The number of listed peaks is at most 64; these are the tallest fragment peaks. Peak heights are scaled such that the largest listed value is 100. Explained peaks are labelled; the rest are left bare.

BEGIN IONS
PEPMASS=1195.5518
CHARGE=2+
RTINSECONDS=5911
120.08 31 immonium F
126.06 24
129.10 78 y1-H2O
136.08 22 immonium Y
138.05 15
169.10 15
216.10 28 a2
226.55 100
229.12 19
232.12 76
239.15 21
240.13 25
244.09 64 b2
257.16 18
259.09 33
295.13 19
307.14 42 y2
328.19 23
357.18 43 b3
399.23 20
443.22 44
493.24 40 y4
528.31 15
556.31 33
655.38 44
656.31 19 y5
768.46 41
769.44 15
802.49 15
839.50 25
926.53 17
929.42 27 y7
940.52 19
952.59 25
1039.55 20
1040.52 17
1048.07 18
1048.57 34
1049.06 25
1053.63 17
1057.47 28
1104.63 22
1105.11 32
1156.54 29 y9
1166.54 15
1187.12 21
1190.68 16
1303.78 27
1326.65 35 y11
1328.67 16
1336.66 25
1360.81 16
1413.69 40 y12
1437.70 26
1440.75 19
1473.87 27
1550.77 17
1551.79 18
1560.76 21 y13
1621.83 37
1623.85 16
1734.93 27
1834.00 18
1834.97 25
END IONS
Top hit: NELSQEEFSGLVQC[+57.0215]LYSVC[+57.0215]K
P(correct): 99%
Also possible: none found
Modified residues: carbamidomethylation on C14 and carbamidomethylation on C19 | Molecular formula: C102H160N26O36S2 | Monoisotopic mass: 2389.0930 Da | Error: -1.7 ppm | Explained intensity: 29% | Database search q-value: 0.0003 | Protein match: Diguanylate cyclase (GGDEF) domain-containing protein (Ferpe_0785, H9UBK9) | Protein positions: 267-286 | Organism: Fervidobacterium pennivorans | Observed mass: 2389.089 Da

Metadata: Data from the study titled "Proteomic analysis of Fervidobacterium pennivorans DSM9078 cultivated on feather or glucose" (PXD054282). The biological source of the sample is Fervidobacterium pennivorans DSM 9078. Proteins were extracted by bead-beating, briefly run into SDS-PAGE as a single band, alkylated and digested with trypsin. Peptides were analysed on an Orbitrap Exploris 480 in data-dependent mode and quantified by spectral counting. Conditions of this sample: strain: DSM 9078; genome: CP003260. Protein digestion was performed with trypsin. Tandem mass spectra were obtained on Orbitrap Exploris 480.